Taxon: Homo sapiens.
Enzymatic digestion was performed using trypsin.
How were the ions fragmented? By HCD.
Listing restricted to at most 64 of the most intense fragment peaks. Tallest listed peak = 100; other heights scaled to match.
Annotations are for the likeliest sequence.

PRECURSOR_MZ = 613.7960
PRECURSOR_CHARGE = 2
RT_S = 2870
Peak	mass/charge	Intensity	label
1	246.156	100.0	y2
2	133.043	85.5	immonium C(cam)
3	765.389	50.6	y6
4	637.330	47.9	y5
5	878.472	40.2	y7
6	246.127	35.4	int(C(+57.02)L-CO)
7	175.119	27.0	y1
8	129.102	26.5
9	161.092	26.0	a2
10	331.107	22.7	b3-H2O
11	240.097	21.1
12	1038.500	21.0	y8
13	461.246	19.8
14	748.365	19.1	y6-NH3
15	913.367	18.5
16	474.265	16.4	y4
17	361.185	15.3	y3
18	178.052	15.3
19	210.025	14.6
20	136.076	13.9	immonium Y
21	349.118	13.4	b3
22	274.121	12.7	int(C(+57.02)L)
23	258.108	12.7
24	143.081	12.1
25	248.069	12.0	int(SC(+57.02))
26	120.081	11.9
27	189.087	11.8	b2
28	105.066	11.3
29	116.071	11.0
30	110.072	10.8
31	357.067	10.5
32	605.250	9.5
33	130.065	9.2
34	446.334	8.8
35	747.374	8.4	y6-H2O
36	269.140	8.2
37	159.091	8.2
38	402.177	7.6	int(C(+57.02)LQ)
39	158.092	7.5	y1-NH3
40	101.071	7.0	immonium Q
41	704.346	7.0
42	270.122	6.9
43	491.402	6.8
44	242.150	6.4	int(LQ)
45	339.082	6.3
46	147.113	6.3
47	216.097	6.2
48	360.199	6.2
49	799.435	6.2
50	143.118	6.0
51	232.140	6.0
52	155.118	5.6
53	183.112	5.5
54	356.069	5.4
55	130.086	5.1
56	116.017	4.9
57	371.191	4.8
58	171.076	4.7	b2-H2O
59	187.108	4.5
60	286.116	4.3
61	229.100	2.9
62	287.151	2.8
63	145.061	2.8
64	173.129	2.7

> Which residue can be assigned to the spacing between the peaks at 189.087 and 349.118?
The spacing of 160.031 matches cysteine (C) with carbamidomethylation, whose residue mass is 160.031.

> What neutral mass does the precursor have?
1225.577 Da, i.e. (m/z − 1.00728) × 2.

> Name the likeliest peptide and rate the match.
TSC(+57.02)LQYLDAR, high

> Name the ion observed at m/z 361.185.
m/z 361.185 is labelled y3, which refers to the last 3 residues (DAR), charge 1+.

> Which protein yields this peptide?
Protein phosphatase 1 regulatory subunit 37 (PPP1R37, O75864), residues 190 to 199.

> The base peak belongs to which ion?
m/z: 246.156 | Ion: y2 | Description: the last 2 residues (AR), charge 1+